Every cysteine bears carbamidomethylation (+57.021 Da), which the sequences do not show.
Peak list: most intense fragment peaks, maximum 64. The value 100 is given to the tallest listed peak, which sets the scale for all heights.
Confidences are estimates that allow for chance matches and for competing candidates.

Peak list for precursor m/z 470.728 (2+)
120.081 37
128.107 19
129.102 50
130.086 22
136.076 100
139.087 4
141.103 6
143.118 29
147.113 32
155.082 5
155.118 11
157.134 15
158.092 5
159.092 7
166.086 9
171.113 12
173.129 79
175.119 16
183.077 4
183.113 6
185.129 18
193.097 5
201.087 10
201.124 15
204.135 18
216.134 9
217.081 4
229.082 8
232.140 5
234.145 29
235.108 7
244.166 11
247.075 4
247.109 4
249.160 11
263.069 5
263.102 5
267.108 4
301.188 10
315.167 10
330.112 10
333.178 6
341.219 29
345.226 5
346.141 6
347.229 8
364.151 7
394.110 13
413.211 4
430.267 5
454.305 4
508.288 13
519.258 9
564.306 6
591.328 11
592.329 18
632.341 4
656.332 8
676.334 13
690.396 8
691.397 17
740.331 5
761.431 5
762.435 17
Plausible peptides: {"SIM(+15.99)DMISK": "55%", "SIMDM(+15.99)ISK": "45%"}
Protein: Lipoprotein (TDE_0803, Q73PJ6) | Position in protein: 67-74 | Protein's organism: Treponema denticola | Measured neutral mass: 939.441 Da
Fragment matches (top candidate): y1-H2O (129.102) | y1-NH3 (130.086) | y1 (147.113) | a2 (173.129) | b2-H2O (183.113) | b2 (201.124) | y2-H2O (216.134) | y2 (234.145) | y3 (347.229) | int. M(+15.99)DM (394.110) | y6-CH4SO (676.334) | y6 (740.331)

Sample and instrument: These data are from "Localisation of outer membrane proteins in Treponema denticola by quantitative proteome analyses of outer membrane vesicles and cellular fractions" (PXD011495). The sample was sourced from Treponema denticola ATCC 35405. Recorded for this sample: strain: ATCC 35405. Enzyme: trypsin. Acquisition details: instrument Q Exactive, fragmentation HCD.